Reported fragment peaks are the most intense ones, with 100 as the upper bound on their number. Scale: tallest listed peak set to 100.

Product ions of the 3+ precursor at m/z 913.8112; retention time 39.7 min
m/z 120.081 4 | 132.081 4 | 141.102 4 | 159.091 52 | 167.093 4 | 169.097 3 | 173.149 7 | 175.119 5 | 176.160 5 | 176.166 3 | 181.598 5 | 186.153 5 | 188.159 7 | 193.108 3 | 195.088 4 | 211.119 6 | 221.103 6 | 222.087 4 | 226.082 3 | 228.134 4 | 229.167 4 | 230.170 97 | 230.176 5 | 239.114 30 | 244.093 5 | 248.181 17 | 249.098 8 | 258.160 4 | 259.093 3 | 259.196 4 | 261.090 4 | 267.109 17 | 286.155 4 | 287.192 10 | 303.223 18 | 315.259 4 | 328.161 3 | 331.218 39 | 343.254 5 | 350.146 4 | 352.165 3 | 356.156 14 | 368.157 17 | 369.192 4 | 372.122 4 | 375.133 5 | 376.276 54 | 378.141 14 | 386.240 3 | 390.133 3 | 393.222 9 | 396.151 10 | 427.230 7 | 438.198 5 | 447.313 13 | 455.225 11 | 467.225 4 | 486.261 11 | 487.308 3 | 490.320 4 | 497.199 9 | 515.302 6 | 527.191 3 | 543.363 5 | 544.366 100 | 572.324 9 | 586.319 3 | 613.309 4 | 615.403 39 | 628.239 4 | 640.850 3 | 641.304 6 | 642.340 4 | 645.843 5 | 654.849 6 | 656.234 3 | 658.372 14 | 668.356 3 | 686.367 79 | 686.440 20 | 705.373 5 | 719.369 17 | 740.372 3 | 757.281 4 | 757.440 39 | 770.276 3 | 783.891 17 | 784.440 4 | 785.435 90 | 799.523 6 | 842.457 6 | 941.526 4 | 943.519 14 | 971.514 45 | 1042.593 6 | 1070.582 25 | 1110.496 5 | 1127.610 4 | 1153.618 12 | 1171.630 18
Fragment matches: 376.276 [y1], 447.313 [y2], 544.366 [y3], 615.403 [y4], 686.440 [y5], 799.523 [y6], 331.218 [b1], 515.302 [b3], 572.324 [b4], 686.367 [b5], 785.435 [b6], 971.514 [b7], 1070.582 [b8], 1171.630 [b9], 654.849 [b10 2+], 719.369 [b11 2+], 783.891 [b12 2+], 668.356 [b5-H2O], 1153.618 [b9-H2O], 645.843 [b10-H2O 2+], 303.223 [a1], 487.308 [a3], 658.372 [a5], 757.440 [a6], 943.519 [a7], 1042.593 [a8], 141.102 [AP-CO internal], 169.097 [AP internal], 211.119 [TH-CO internal], 221.103 [TH-H2O internal], 226.082 [EN-H2O internal], 228.134 [NL internal], 239.114 [TH internal], 244.093 [EN internal], 249.098 [HE-H2O internal], 258.160 [VW-CO internal], 259.093 [EE internal], 261.090 [EM internal], 267.109 [HE internal], 286.155 [VW internal], 350.146 [THE-H2O internal], 356.156 [PSGN internal], 368.157 [THE internal], 372.122 [EEM-H2O internal], 375.133 [MEN internal], 378.141 [HEE-H2O internal], 390.133 [EEM internal], 396.151 [HEE internal], 455.225 [PSGNV internal], 467.225 [VTHE internal], 497.199 [THEE internal], 527.191 [HEEM internal], 641.304 [PSGNVW internal], 159.091 [immonium W], 230.170 [intact tag]
Best candidate: (+229.16)-TPSGNVWVTHEEMENLAAPAK(+229.16)
ID confidence: near certain
Chemical formula: C115[13C]8H193N29[15N]2O37S
Source protein: PTPRF interacting protein alpha 2 (Ppfia2, A0A8I6AM56)
Residues: 979-999
Protein's organism: Rattus norvegicus
Neutral mass: 2738.412 Da

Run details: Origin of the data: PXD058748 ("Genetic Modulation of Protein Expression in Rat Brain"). The biological material was derived from Rattus norvegicus. Sample details: material: whole brain. Digestion: trypsin. Fragmentation: HCD; instrument: Orbitrap Fusion.